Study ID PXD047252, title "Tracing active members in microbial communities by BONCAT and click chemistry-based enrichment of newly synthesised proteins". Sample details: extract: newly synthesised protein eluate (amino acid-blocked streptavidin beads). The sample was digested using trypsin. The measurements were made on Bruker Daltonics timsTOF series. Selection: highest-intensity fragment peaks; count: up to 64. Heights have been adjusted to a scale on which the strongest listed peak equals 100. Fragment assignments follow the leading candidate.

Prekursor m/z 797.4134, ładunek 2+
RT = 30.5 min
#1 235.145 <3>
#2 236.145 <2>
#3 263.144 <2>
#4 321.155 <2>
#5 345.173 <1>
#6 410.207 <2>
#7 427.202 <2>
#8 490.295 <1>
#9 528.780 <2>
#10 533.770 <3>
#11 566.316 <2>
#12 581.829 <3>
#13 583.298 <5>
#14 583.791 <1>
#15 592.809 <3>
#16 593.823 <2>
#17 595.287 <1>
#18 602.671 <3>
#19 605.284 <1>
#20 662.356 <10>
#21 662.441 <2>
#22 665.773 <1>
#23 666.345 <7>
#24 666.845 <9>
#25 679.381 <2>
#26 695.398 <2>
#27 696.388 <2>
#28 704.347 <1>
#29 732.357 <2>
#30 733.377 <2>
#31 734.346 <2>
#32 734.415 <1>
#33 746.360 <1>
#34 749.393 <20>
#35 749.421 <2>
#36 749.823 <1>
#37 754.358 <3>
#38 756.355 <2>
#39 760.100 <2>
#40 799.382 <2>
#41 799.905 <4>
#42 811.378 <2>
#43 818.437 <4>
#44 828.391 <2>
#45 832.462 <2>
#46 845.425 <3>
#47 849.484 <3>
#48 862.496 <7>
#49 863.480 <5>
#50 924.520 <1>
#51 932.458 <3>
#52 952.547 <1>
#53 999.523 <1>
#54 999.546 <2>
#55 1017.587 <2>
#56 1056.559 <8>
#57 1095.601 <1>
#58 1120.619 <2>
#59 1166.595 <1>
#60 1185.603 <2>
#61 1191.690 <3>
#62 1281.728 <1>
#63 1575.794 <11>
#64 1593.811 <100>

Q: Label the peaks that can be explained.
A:
662.356,y6
749.393,y7
999.546,y9
1056.559,y10
528.780,y10²⁺
592.809,y11²⁺
666.345,y12²⁺
263.144,b2
410.207,b3
595.287,b5
732.357,b6
845.425,b7
932.458,b8
1185.603,b11
1166.595,y11-H2O
828.391,b7-NH3
235.145,a2
704.347,a6
1593.811,parent
666.845,y12²⁺+i

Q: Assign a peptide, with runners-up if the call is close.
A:
1. VYFQGHISPGVYAR	99%

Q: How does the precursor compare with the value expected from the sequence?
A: The mass error is +1.4 ppm, as the calculated m/z is 797.4123.